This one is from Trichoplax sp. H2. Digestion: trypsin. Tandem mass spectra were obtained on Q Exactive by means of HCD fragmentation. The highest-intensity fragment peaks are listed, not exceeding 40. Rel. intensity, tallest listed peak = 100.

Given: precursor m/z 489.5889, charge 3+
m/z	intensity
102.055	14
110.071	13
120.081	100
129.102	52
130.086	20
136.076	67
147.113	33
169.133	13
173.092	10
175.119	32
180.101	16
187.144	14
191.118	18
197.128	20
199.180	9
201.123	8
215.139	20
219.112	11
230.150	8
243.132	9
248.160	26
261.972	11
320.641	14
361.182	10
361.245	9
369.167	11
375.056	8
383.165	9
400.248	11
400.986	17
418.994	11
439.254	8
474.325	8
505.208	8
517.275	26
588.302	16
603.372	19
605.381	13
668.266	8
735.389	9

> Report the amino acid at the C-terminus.
Lysine, written K.

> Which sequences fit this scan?
TKC(+57.02)DYPVEIITK [confident]

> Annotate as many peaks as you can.
y1 (147.113) | y2 (248.160) | y3 (361.245) | y4 (474.325) | y5 (603.372) | y7++ (400.248) | b2 (230.150) | b4 (505.208) | b5 (668.266) | b6++ (383.165) | y1-H2O (129.102) | y1-NH3 (130.086) | internal PVEI (439.254) | imm(E) (102.055) | imm(Y) (136.076)

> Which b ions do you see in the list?
b2, b4, b5 and b6.